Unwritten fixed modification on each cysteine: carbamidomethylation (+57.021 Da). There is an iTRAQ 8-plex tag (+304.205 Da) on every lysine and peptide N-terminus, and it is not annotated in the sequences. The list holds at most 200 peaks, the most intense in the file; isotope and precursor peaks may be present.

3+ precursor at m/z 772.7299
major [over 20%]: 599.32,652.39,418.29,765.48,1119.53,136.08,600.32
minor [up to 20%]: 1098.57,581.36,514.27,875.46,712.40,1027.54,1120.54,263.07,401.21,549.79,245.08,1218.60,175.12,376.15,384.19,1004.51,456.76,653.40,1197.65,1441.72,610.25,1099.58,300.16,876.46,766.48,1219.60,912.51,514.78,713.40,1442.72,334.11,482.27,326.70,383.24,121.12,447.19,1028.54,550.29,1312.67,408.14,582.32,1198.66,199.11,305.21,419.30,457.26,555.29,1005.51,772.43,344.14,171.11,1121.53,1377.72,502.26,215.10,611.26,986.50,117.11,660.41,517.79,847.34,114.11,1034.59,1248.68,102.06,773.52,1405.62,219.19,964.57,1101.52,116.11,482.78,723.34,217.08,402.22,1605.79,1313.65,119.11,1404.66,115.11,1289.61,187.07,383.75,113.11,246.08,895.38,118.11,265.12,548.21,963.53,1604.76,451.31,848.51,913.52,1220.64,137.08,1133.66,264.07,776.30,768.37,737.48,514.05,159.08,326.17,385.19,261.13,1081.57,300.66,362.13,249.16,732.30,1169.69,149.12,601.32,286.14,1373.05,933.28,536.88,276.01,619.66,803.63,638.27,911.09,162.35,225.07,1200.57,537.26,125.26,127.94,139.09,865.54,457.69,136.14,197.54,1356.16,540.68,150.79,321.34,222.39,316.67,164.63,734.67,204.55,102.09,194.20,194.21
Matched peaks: y1 +R = 175.12, y3 +PE = 401.21, y4 +T = 502.26, y5 +P = 599.32, y5++ = 300.16, y6 +I = 712.40, y7 +Y = 875.46, y8 +E = 1004.51, y9 +D = 1119.53, y10 +V = 1218.60, y12 +DA = 1404.66, b1 +I = 418.29, b2 +Y = 581.36, b3 +A = 652.39, b4 +L = 765.48, b5 +M[+15.9949] = 912.51, b6 +D = 1027.54, b7 +A = 1098.57, b8 +V = 1197.65, b9 +D = 1312.67, b10 +E = 1441.72, b11 +Y = 1604.76, y3-NH3 = 384.19, y8-H2O = 986.50, y9-H2O = 1101.52, y10-H2O = 1200.57, b5-CH4SO = 848.51, b9-CH4SO = 1248.68, b10-CH4SO = 1377.72, internal DA-CO = 159.08, internal AV = 171.11, internal DA = 187.07, internal PT = 199.11, internal VD = 215.10, internal DE-CO = 217.08, internal DE = 245.08, internal LM[+15.9949] = 261.13, internal M[+15.9949]D = 263.07, internal M[+15.9949]DA = 334.11, internal VDE = 344.14, internal LM[+15.9949]D = 376.15, internal DEY = 408.14, internal ALM[+15.9949]D = 447.19, immonium E = 102.06, immonium Y = 136.08, reporter = 113.11, reporter = 114.11, reporter = 115.11, reporter = 116.11, reporter = 117.11, reporter = 118.11, reporter = 119.11, reporter = 121.12, immonium Y isotope = 137.08, internal DE isotope = 246.08, internal M[+15.9949]D isotope = 264.07, y5++ isotope = 300.66, y3-NH3 isotope = 385.19, y3 isotope = 402.22, b1 isotope = 419.30, y5 isotope = 600.32, y5 2nd isotope = 601.32, b3 isotope = 653.40, y6 isotope = 713.40, b4 isotope = 766.48, y7 isotope = 876.46, b5 isotope = 913.52, y8 isotope = 1005.51, b6 isotope = 1028.54, b7 isotope = 1099.58, y9 isotope = 1120.54, y9 2nd isotope = 1121.53, b8 isotope = 1198.66, y10 isotope = 1219.60, b10 isotope = 1442.72
Proposed peptide: IYALM[+15.9949]DAVDEYIPTPER
How sure: 0.99
Formula: C97[13C]7H162N23[15N]O33S
Explained intensity: 78%
Precursor neutral mass: 2315.168 Da
Order not fixed by the main ion series: P15-E16

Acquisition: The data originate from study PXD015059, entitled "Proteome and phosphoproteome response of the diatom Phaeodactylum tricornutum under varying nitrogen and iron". Taxon: Phaeodactylum tricornutum. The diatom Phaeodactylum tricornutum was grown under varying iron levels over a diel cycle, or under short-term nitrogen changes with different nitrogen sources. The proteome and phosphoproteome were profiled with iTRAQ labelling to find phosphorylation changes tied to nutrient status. Experimental condition: material: cells. Protease: trypsin. The mass spectrometer used for acquisition was LTQ Orbitrap Velos.